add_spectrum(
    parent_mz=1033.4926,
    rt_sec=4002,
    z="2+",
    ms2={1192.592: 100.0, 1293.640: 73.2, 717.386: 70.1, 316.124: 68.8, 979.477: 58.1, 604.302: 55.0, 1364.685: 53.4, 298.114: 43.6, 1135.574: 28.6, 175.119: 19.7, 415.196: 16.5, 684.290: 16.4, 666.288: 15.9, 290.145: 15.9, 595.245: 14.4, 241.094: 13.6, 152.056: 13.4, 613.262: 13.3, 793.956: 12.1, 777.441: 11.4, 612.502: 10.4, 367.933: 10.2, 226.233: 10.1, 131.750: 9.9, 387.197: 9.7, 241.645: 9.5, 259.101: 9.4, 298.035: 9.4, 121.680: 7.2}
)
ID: (+43.01)-GTGGVDTAATGGVFDISNLDR
Posterior probability: 85%
Also possible: another sequence or form 15%
Mods: carbamylation on the N-terminus
Chemical formula: C85H136N26O34
Mass error: -0.3 ppm
Explained intensity: 83%
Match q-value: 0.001
Source protein: Creatine kinase U-type, mitochondrial (CKMT1A, P12532)
Species: Homo sapiens
Neutral mass: 2064.971 Da
Residues the ladder does not order: G1-G3, D6-A8, G12-V13, F14-D15, S17-L19
Explained peaks: 175.119: y1, 290.145: y2, 604.302: y5, 717.386: y6, 979.477: y8, 1135.574: y10, 1192.592: y11, 1293.640: y12, 1364.685: y13, 259.101: b3, 316.124: b4, 415.196: b5, 241.094: b3-H2O, 298.114: b4-H2O, 613.262: b7-H2O, 684.290: b8-H2O, 387.197: a5

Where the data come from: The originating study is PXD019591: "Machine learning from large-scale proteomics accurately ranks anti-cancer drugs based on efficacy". organism=Homo sapiens. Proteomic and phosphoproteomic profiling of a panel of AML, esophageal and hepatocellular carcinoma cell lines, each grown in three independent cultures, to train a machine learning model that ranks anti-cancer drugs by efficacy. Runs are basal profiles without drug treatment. Recorded for this sample: material: cancer cell line. Protease: trypsin. For these measurements the instrument was Q Exactive Plus.